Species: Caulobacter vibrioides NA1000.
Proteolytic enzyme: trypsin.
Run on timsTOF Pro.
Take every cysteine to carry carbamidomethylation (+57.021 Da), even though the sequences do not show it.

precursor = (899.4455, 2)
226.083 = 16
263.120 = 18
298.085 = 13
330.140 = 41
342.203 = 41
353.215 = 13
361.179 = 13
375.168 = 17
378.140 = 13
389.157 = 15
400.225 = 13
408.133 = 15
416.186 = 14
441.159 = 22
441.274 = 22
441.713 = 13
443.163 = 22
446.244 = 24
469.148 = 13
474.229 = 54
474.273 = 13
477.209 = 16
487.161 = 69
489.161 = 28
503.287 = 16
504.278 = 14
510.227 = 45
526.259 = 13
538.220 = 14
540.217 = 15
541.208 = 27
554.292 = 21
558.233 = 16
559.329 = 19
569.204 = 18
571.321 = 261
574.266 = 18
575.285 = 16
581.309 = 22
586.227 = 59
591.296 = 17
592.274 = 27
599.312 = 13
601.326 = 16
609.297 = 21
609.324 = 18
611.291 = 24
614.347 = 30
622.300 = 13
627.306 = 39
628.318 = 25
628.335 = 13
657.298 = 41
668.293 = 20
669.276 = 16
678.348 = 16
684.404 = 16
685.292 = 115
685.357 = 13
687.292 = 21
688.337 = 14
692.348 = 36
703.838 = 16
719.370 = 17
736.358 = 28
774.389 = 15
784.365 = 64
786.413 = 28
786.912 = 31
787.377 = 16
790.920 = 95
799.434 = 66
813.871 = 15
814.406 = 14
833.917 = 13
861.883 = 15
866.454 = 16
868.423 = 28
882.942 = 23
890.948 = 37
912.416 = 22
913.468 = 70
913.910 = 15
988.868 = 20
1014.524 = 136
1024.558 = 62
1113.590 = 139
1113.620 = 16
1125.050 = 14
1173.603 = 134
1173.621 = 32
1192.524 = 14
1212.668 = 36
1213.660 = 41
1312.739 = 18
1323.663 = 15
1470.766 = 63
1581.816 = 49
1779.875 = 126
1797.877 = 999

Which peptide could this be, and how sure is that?
CGPGDVVVTNDIPLADR
Posterior probability: 99%

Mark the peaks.
361.179 = y3, 469.148 = b5-H2O, 474.273 = y4, 487.161 = b5, 554.292 = y5-NH3, 558.233 = a6, 571.321 = y5, 586.227 = b6, 684.404 = y6, 685.292 = b7, 784.365 = b8, 790.920 = y15²⁺, 799.434 = y7, 913.468 = y8, 1014.524 = y9, 1113.590 = y10, 1212.668 = y11, 1797.877 = parent

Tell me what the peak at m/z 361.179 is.
m/z: 361.179 | Ion: y3 | Description: the last 3 residues (ADR), charge 1+

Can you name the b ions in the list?
b5, b6, b7 and b8.